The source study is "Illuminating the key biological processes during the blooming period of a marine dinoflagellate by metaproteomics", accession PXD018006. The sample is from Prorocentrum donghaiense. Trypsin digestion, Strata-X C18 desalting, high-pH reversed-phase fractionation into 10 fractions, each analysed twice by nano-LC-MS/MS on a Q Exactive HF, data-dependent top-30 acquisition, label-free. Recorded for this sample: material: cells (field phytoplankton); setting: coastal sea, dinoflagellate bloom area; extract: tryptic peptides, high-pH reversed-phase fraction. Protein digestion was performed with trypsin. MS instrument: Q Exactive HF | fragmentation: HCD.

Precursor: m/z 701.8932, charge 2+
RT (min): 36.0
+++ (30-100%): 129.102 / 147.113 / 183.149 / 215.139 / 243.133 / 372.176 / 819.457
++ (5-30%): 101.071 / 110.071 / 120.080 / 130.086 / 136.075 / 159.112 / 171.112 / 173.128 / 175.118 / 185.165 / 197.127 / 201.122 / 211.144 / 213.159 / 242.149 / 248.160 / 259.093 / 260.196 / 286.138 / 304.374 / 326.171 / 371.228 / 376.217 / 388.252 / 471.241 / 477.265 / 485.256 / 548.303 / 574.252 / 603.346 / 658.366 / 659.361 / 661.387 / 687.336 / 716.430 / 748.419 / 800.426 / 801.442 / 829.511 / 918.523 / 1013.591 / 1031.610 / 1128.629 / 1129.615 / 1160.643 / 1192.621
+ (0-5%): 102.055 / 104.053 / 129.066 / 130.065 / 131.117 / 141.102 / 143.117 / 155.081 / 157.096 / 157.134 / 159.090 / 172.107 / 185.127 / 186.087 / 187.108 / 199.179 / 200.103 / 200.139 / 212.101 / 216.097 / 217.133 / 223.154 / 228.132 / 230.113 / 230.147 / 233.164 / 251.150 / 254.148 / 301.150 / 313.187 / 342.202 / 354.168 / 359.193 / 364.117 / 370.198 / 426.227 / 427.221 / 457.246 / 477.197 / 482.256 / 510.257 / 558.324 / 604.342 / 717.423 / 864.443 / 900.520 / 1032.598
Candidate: IEELVASIATQTK
Est. probability: 99%
Modified residues: none | Elemental formula: C61H107N15O22 | Calculated mass: 1401.7715 Da | Share of listed intensity explained: 47% | Bond coverage: 11 of 12 | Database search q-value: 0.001 | Order not shown by the fragments: I1-E2
Ions assigned: immonium Q = 101.07 | immonium E = 102.06 | y1-H2O = 129.10 | y1-NH3 = 130.09 | y1 = 147.11 | a2 = 215.14 | y2-H2O = 230.15 | b2 = 243.13 | y2 = 248.16 | internal-ATQ = 301.15 | internal-ELV = 342.20 | b3-H2O = 354.17 | y3-NH3 = 359.19 | internal-LVAS = 371.23 | b3 = 372.18 | y3 = 376.22 | internal-EELV = 471.24 | y4 = 477.27 | b4 = 485.26 | y5 = 548.30 | y6 = 661.39 | y7 = 748.42 | y8-H2O = 801.44 | y8 = 819.46 | y9-H2O = 900.52 | y9 = 918.52 | y10-H2O = 1013.59 | y10 = 1031.61 | y11 = 1160.64